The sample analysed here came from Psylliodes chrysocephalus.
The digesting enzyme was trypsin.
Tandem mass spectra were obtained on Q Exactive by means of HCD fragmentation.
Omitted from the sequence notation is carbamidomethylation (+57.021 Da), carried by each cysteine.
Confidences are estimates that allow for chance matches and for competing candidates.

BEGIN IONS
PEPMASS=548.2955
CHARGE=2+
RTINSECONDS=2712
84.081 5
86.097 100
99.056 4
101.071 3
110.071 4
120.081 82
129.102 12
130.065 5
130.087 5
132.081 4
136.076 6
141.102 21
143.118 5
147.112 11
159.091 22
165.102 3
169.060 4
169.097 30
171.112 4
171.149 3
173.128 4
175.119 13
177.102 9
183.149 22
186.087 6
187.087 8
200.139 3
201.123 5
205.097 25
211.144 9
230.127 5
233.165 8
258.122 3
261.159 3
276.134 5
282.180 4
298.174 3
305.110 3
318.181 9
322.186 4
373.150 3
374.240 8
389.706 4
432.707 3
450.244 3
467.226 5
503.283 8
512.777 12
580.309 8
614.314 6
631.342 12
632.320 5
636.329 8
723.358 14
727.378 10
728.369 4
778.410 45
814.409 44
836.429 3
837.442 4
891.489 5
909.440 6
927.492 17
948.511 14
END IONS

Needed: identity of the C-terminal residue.
Lysine, symbol K.

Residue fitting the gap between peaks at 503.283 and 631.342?
The gap comes to 128.059. The residue that fits is glutamine (Q), residue mass 128.059.

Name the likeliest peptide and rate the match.
- FGIFQENLK: 99%

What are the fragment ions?
y1 = 147.11; y3 = 374.24; y4 = 503.28; y5 = 631.34; y6 = 778.41; y6++ = 389.71; y7 = 891.49; y8 = 948.51; b2 = 205.10; b3 = 318.18; y1-H2O = 129.10; y1-NH3 = 130.09; y5-NH3 = 614.31; b2-H2O = 187.09; a2 = 177.10; GI-CO internal = 143.12; GI internal = 171.11; IF-CO internal = 233.17; IF internal = 261.16; FQ internal = 276.13; immonium K-NH3 = 84.08; immonium L/I = 86.10; immonium Q = 101.07; immonium F = 120.08

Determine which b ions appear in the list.
b2 and b3.

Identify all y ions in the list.
y1, y3, y4, y5, y6, y7 and y8.

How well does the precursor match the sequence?
Computed m/z 548.2953, giving +0.4 ppm error.

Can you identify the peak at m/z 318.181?
What appears at m/z 318.181 is b3, namely the first 3 residues (FGI), charge 1+.